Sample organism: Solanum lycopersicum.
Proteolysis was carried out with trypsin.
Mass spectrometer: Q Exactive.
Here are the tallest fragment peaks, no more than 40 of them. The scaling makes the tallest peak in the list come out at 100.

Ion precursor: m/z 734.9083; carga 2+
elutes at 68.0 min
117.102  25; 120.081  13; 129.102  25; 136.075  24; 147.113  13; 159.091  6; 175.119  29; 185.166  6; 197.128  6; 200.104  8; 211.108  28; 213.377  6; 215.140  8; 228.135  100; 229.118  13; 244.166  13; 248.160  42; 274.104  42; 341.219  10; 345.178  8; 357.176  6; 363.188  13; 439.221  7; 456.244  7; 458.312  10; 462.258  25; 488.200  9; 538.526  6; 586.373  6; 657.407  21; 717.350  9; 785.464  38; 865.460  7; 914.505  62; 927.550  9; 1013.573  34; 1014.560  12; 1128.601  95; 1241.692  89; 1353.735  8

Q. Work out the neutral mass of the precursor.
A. First m/z − 1.00728, then × 2: 1467.802 Da.

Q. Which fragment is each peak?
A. {"y1": 175.119, "y4": 458.312, "y5": 586.373, "y6": 657.407, "y7": 785.464, "y8": 914.505, "y9": 1013.573, "y10": 1128.601, "y11": 1241.692, "b2": 228.135, "b3": 341.219, "b4": 456.244, "b2-17": 211.108, "b4-17": 439.221, "int. QA": 200.104, "int. ID": 229.118, "int. QID": 357.176}

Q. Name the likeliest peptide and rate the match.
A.
#1 VQIDVEQAQALVR, 99%

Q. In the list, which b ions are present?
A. b2, b3 and b4.

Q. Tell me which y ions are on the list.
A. y1, y4, y5, y6, y7, y8, y9, y10 and y11.

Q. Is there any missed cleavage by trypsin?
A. Missed sites: 0.